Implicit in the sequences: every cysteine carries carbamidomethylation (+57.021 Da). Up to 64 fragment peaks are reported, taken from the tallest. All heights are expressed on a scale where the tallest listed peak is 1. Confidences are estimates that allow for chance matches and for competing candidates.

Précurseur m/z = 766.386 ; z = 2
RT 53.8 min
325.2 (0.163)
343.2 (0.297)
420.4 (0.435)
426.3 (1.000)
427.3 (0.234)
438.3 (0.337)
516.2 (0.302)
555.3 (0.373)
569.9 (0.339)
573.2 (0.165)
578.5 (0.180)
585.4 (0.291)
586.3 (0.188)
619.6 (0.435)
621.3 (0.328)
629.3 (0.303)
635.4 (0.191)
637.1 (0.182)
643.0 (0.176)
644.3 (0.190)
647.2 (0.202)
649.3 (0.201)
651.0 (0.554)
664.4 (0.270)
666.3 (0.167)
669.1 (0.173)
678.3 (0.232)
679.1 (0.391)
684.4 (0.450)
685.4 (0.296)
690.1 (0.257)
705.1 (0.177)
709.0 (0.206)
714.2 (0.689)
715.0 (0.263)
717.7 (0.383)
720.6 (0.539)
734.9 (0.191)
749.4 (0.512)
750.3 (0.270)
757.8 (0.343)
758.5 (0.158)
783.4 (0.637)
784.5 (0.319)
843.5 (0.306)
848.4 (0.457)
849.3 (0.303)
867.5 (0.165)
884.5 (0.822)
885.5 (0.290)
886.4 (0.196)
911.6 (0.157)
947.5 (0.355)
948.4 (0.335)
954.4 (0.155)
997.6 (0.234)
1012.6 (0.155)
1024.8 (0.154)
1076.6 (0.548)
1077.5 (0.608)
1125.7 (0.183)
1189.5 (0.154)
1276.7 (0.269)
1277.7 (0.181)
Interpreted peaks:
y(6) 621.3
y(7) +K 749.4
y(8) +V 848.4
y(9) +V 947.5
y(10) +E 1076.6
y(11) +I 1189.5
y(12) +S 1276.7
b(4) 343.2
b(6) +IE 585.4
b(7) +V 684.4
b(8) +V 783.4
b(9) +K 911.6
b(11)²⁺ +PM[Oxidation] 578.5
b(12)²⁺ +E 643.0
b(4)-H2O 325.2
b(5)-H2O 438.3
b(7)-H2O 666.3
y(7)+i 750.3
b(8)+i 784.5
y(8)+i 849.3
y(12)+i 1277.7
Best candidate: SPASIEVVKPM[Oxidation]EAAS
Probability correct: 0.98
Monoisotopic mass: 1530.7600 Da
Bonds covered: 9 of 14
Species: Homo sapiens

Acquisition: Taxon: Homo sapiens. The protease here was trypsin. The mass spectrometer used was Orbitrap Fusion, with CID as the fragmentation method. Fragment m/z values are accurate only to about 0.5.